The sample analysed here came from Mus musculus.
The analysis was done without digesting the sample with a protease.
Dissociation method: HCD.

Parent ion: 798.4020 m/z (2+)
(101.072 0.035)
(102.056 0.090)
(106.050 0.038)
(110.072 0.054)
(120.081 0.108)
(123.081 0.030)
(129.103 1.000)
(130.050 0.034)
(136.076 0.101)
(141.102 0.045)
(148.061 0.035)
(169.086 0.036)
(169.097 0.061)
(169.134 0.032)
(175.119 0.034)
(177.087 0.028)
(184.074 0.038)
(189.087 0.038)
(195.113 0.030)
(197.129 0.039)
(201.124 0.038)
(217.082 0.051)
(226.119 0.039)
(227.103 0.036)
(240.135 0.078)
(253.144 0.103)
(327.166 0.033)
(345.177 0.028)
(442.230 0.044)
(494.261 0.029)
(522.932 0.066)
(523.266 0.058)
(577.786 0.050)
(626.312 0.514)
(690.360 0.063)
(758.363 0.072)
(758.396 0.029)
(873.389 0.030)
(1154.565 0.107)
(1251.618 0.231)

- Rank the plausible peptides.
  SEKPPAIDWAYYR - 99%

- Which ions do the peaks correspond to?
  102.056 (imm. E), 136.076 (imm. Y), 175.119 (y1), 189.087 (a2), 217.082 (b2), 327.166 (b3-H2O), 345.177 (b3), 442.230 (b4), 494.261 (int PPAID), 577.786 (y9(2+)), 626.312 (y10(2+)), 690.360 (y11(2+)), 758.363 (y5), 873.389 (y6), 1154.565 (y9), 1251.618 (y10)

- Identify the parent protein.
  ATP synthase peripheral stalk subunit d, mitochondrial (Atp5pd, Q9DCX2), residues 46 to 58.